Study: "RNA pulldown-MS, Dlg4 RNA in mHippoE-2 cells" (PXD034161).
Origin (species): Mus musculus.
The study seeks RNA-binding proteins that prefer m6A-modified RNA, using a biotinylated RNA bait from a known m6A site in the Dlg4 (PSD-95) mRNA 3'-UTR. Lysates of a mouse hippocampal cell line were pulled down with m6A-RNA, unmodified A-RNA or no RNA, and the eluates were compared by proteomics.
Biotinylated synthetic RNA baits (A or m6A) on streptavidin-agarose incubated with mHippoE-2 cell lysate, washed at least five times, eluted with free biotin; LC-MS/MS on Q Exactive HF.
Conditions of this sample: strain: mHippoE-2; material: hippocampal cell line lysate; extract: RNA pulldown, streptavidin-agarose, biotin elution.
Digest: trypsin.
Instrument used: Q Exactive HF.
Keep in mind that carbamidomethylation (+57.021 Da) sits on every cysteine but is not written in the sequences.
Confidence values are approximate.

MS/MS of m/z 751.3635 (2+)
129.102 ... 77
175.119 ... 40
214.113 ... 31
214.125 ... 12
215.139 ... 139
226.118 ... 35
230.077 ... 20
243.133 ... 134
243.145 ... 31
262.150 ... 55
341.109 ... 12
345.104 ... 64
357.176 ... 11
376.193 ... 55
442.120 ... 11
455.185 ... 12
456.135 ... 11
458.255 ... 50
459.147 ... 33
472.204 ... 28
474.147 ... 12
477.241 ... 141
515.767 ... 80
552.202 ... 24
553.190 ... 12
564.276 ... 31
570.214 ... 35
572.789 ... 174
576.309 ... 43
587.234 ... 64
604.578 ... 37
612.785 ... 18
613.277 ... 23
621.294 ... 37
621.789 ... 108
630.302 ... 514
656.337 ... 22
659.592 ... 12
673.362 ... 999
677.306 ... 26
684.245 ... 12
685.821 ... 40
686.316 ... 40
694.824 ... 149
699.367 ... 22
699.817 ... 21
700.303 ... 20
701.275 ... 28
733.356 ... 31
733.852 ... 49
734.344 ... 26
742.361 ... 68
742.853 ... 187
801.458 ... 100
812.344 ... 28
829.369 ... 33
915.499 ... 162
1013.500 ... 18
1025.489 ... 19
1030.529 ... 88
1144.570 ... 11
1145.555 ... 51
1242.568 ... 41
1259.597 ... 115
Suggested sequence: LENN[Deamidated]DNKPVTNSR
Estimated confidence: probable
Runners-up: LEN[Deamidated]NDNKPVTNSR (outside chance)
Chemical formula: C60H100N20O25; Calculated monoisotopic mass: 1500.7168 Da; Precursor error: -2.9 ppm; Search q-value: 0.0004
Interpreted peaks (first sequence):
| m/z | ion |
|---|---|
| 175.119 | y1 |
| 215.139 | a2 |
| 230.077 | int(NN[Deamidated]) |
| 243.133 | b2 |
| 243.145 | int(NK) |
| 262.150 | y2 |
| 345.104 | int(NN[Deamidated]D) |
| 357.176 | b3 |
| 376.193 | y3 |
| 458.255 | y8²⁺ |
| 459.147 | int(NN[Deamidated]DN) |
| 472.204 | b4 |
| 474.147 | int(ENN[Deamidated]D) |
| 477.241 | y4 |
| 515.767 | y9²⁺ |
| 564.276 | y10-H2O²⁺ |
| 576.309 | y5 |
| 587.234 | b5 |
| 621.294 | y11-H2O²⁺ |
| 621.789 | y11-NH3²⁺ |
| 630.302 | y11²⁺ |
| 656.337 | y6-NH3 |
| 673.362 | y6 |
| 684.245 | b6-NH3 |
| 685.821 | y12-H2O²⁺ |
| 686.316 | y12-NH3²⁺ |
| 694.824 | y12²⁺ |
| 701.275 | b6 |
| 742.361 | precursor-H2O²⁺ |
| 742.853 | precursor-NH3²⁺ |
| 801.458 | y7 |
| 812.344 | b7-NH3 |
| 829.369 | b7 |
| 915.499 | y8 |
| 1013.500 | y9-NH3 |
| 1025.489 | b9 |
| 1030.529 | y9 |
| 1145.555 | y10 |
| 1242.568 | y11-NH3 |
| 1259.597 | y11 |